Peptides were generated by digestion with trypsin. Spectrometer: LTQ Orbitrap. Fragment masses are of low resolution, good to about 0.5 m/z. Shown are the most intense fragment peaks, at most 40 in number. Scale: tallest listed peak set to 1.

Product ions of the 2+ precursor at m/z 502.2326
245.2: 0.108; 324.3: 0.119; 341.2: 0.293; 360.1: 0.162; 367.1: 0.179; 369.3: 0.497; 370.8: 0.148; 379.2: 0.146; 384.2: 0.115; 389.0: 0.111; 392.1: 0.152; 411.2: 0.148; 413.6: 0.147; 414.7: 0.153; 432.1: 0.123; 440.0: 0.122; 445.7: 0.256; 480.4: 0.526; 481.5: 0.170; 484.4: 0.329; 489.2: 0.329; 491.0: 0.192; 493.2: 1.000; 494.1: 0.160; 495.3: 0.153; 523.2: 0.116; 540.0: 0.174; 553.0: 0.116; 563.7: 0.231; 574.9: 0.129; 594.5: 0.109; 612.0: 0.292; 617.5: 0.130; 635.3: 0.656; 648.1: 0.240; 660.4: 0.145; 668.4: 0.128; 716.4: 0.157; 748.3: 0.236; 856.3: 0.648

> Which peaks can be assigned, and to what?
493.2 prec-18^2, 635.3 y5, 856.3 b8, 369.3 b4, 341.2 a4, 748.3 y6, 392.1 y3

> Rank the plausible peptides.
LAALQDDEE
ID confidence: 98%

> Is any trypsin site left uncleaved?
Missed sites: 0.

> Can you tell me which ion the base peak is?
It is prec-18^2 at m/z 493.2: the whole peptide after loss of water.